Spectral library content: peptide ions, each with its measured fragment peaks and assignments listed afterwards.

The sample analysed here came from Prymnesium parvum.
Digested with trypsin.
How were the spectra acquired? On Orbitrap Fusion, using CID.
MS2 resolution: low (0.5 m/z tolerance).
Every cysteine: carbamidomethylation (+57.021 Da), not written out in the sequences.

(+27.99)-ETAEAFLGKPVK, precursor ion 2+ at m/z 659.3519
<pre>
1) 200.17|0.138
2) 228.12|0.174 y2-H2O
3) 241.16|0.158 b2-H2O
4) 259.11|0.102 b2
5) 299.23|0.088
6) 312.17|0.268 b3-H2O
7) 327.19|0.576
8) 330.16|0.187 b3
9) 343.17|0.472 y3
10) 426.27|0.215
11) 441.13|0.090 b4-H2O
12) 459.11|0.561 b4
13) 460.16|0.096 b4 isotope
14) 471.32|0.198 y4
15) 526.28|0.169
16) 528.41|0.689 y5
17) 529.30|0.110 y5 isotope
18) 530.29|1.000 b5
19) 531.16|0.131 b5 isotope
20) 542.31|0.135
21) 545.71|0.106
22) 555.36|0.107
23) 580.83|0.101 y11²⁺
24) 586.28|0.085
25) 603.32|0.149
26) 627.31|0.145
27) 627.80|0.090
28) 629.05|0.087
29) 637.39|0.103
30) 637.80|0.093
31) 641.26|0.259
32) 641.62|0.322 y6
33) 642.32|0.210
34) 650.27|0.255
35) 650.80|0.514 precursor-H2O²⁺
36) 676.51|0.125
37) 677.09|0.171
38) 677.41|0.244 b6
39) 678.18|0.103
40) 692.35|0.091
41) 726.31|0.132
42) 763.54|0.223
43) 775.36|0.086
44) 776.35|0.146
45) 777.34|0.193
46) 788.54|0.487 y7
47) 789.51|0.255 y7 isotope
48) 790.42|0.160
49) 792.45|0.315
50) 793.41|0.115
51) 859.57|0.389 y8
52) 860.56|0.164 y8 isotope
53) 892.40|0.386
54) 893.49|0.130
55) 905.39|0.103
56) 961.56|0.098
57) 988.77|0.223 y9
58) 989.65|0.130 y9 isotope
59) 991.55|0.823
60) 992.49|0.309
61) 1033.62|0.214
62) 1090.60|0.305
63) 1091.53|0.148
64) 1171.65|0.124 b11
</pre>
Assignment confidence: 90%

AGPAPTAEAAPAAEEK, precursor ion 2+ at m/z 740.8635
<pre>
1) 226.08|0.113 b3
2) 269.12|0.119 a4
3) 290.16|0.230
4) 291.11|0.140
5) 297.24|0.293 b4
6) 300.13|0.092
7) 311.31|0.095
8) 312.23|0.079
9) 315.18|0.120
10) 390.18|0.109
11) 425.22|0.100
12) 463.18|0.133
13) 531.12|0.094
14) 548.22|0.159 b7-H2O
15) 554.34|0.457
16) 566.50|0.074 b7
17) 576.23|0.091
18) 592.76|0.483 y12²⁺
19) 593.33|0.080
20) 598.87|0.080
21) 599.24|0.127
22) 599.70|0.207
23) 609.20|0.076
24) 626.39|0.162 y6-H2O
25) 635.71|0.161
26) 644.26|0.391 y6
27) 647.13|0.083
28) 661.48|0.082
29) 676.56|0.360
30) 676.92|0.127 y14²⁺
31) 677.32|0.085
32) 683.99|0.078
33) 695.45|0.144 b8
34) 702.97|0.081
35) 708.49|0.132
36) 708.89|0.198
37) 714.19|0.131
38) 715.39|0.168 y7
39) 722.45|0.512
40) 723.32|0.173
41) 727.23|0.080
42) 731.71|0.880 precursor-H2O²⁺
43) 766.48|0.144 b9
44) 777.09|0.078
45) 777.91|0.138
46) 786.38|0.188 y8
47) 786.69|0.084
48) 826.37|0.104
49) 832.89|0.102
50) 833.36|0.103
51) 837.44|0.193 b10
52) 881.50|0.125
53) 915.50|0.288 y9
54) 952.48|0.159
55) 952.93|0.611
56) 953.33|0.376
57) 953.67|0.152
58) 986.38|0.157 y10
59) 1091.58|0.091
60) 1184.63|1.000 y12
61) 1189.65|0.233
62) 1190.71|0.109
63) 1197.60|0.083
64) 1255.62|0.075 y13
</pre>
Assignment confidence: 99%